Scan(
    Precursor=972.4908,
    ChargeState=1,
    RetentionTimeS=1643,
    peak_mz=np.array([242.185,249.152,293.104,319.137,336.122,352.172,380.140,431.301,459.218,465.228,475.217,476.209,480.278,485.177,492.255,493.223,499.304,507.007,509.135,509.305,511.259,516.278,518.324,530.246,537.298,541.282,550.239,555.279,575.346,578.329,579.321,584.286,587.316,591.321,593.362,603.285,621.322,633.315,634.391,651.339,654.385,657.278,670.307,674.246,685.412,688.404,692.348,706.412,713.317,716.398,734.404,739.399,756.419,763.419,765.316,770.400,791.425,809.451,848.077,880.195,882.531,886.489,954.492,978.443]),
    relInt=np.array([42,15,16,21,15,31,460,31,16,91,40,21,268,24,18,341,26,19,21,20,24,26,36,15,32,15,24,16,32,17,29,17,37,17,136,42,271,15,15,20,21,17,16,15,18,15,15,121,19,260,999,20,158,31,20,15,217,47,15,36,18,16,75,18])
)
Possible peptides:
1. SEYLKLGY (confidence 99%)
Mods: none
Formula: C46H69N9O14
Calculated monoisotopic mass: 971.4964 Da
Precursor mass error: -13.2 ppm
Matched intensity: 78%
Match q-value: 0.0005
From protein: Eukaryotic translation initiation factor 3 subunit D (EIF3D, O15371)
Position in protein: 444-451
Taxon: Homo sapiens
Measured neutral mass: 971.484 Da
Stretches of unproven order: S1-E2
Labelled peaks:
ion	m/z
int(LK)	242.185
b3	380.140
a4	465.228
b4-H2O	475.217
y4	480.278
b4	493.223
int(YLKL)	518.324
y5	593.362
b5	621.322
a6	706.412
b6-H2O	716.398
b6	734.404
y6-NH3	739.399
y6	756.419
a7	763.419
b7	791.425
parent-H2O	954.492

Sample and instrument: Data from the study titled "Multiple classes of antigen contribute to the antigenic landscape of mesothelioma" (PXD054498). Source organism: Homo sapiens. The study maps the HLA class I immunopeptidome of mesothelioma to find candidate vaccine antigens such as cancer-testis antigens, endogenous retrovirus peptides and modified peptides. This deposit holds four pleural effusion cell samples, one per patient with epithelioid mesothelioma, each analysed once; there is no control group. The sample: material: pleural effusion cells; clinical group: epithelioid malignant pleural mesothelioma; extract: HLA class I peptides (W6/32 immunoprecipitation). The peptides were not produced by a protease digestion step. Spectrometer: Bruker Daltonics timsTOF series.